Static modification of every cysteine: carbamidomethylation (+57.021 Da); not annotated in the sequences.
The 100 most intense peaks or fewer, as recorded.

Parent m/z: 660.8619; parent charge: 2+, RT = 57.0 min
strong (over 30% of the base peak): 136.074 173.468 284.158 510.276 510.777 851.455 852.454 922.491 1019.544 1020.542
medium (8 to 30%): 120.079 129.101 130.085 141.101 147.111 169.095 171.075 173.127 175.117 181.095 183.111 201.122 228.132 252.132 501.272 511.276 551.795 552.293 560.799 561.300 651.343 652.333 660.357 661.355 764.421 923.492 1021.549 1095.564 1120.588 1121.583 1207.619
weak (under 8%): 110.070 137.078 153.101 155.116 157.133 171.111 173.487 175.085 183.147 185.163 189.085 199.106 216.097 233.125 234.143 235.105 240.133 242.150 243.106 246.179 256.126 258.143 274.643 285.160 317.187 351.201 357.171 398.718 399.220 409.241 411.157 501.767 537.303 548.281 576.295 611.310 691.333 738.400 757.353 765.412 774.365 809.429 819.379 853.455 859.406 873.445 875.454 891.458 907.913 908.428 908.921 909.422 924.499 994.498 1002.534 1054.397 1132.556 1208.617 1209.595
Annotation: y1-H2O 129.101; y1-NH3 130.085; imm. Y 136.074; imm. Y 13C 137.078; internal PA-CO 141.101; y1 147.111; internal PA 169.095; internal ST-H2O 171.075; internal TP-CO 171.111; a2 173.127; internal TP-H2O 181.095; b2-H2O 183.111; internal ST 189.085; internal TP 199.106; b2 201.122; internal NQ 243.106; y2 246.179; internal PAS 256.126; b3-H2O 284.158; b3-H2O 13C 285.160; internal STPA 357.171; b4 399.220; y3 409.241; y9-H2O^2 501.272; y9-NH3^2 501.767; y9^2 510.276; y9^2 13C 510.777; y9^2 13C2 511.276; y4 537.303; y10-H2O^2 551.795; y10-H2O^2 13C 552.293; y10^2 560.799; y10^2 13C 561.300; internal PASINQ 611.310; y5 651.343; y6 764.421; y7 851.455; y7 13C 852.454; y7 13C2 853.455; y8 922.491; y8 13C 923.492; y8 13C2 924.499; y9 1019.544; y9 13C 1020.542; y9 13C2 1021.549; y10 1120.588; y10 13C 1121.583; y11 1207.619; y11 13C 1208.617
Proposed peptide: LSTPASINQYVK (prob. 0.99)
Elemental formula: C59H97N15O19; Monoisotopic mass: 1319.7085 Da; Error: +0.6 ppm; Intensity explained: 73%; Backbone bonds with an ion: 11 of 11; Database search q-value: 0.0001; Taxon: Labeo rohita
Another precursor seems to contribute: LNTGQALEYVSK (2+), giving b2 228.132; y2 234.143; y6 738.400; y7 809.429; y10 1095.564; y11 1209.595

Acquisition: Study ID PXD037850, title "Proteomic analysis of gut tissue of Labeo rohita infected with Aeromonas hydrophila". Sample origin: Labeo rohita. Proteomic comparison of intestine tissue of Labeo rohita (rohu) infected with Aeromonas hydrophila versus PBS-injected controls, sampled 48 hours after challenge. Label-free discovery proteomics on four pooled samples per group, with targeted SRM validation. Recorded for this sample: material: intestine tissue; treatment: vehicle (PBS injection); time: 48 hours post infection. The proteins were cleaved with trypsin. MS2 spectra: HCD, acquired on Orbitrap Fusion.